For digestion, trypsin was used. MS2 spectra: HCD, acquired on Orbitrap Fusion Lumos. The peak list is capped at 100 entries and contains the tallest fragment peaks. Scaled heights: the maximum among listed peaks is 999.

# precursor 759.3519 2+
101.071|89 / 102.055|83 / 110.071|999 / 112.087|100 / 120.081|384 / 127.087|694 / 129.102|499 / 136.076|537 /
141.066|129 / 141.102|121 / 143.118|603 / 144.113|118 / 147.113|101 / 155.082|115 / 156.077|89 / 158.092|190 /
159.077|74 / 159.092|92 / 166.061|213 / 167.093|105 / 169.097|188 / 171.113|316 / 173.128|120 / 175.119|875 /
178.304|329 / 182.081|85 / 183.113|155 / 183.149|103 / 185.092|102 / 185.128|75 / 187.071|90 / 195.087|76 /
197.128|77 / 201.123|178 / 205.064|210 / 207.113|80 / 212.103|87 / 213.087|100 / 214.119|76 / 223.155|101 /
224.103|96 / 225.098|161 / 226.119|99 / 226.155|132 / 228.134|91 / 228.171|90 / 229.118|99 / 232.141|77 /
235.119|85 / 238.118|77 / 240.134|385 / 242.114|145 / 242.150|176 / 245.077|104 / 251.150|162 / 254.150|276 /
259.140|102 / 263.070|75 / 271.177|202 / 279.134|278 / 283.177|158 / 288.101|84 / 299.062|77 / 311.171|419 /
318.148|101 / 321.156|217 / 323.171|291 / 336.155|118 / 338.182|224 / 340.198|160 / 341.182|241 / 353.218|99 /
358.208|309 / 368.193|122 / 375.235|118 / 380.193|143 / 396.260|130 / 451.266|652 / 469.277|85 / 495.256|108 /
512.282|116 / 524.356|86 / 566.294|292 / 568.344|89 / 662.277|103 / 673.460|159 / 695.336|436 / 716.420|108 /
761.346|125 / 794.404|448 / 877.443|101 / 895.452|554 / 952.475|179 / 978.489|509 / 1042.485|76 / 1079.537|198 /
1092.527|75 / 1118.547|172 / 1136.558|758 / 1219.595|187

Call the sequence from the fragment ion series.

Neutral precursor mass: 1516.689 Da, from m/z 759.3519 at charge 2+.

y ions read from the C-terminal end; the starting point is water plus a proton (19.018):
y1 175.119: +156.101 = R
y2 338.182: +163.063 = Y
y3 451.266: +113.084 = L/I
y4 566.294: +115.028 = D
y5 695.336: +129.042 = E
y6 794.404: +99.068 = V
y7 895.452: +101.048 = T
y8 1042.485: +147.033 = M(+15.99)
What remains between the final y ion and the whole peptide (MH+)? 475.21 = a gap (residues unknown)

b series (read from the N-terminus; start 1.007, a proton):
b2 171.113: +170.106 = possibly A + V, or G + L/I (order not shown)
b3 318.148: +147.035 = M(+15.99)

Across the two ladders, b 318.148 to the complement of y 1042.485: 158.07 = possibly A + S, or G + T (order not shown)

The steps fix (170.106 Da)M[+15.9949](158.07 Da)M[+15.9949]TVEDLYR, where a mass stands for residues that they leave open. Each L may be isoleucine.

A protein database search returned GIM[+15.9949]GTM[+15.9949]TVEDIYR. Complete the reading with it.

Gap 170.106 -> GI (170.106)
Gap 158.07 -> GT (158.069)
The whole peptide comes to 1516.690 Da, against 1516.689 measured.

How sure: 0.99
Fragment annotation: imm(E) (102.055), imm(R-NH3) (112.087), imm(Y) (136.076), a2 (143.118), y1-NH3 (158.092), b2 (171.113), y1 (175.119), b3-CH4SO (254.150), b4-CH4SO (311.171), b3 (318.148), y2-NH3 (321.156), y2 (338.182), y3 (451.266), y4 (566.294), y5 (695.336), y6 (794.404), y7-H2O (877.443), y7 (895.452), y8-CH4SO (978.489), y8 (1042.485), y9-CH4SO (1079.537), y10-CH4SO (1136.558)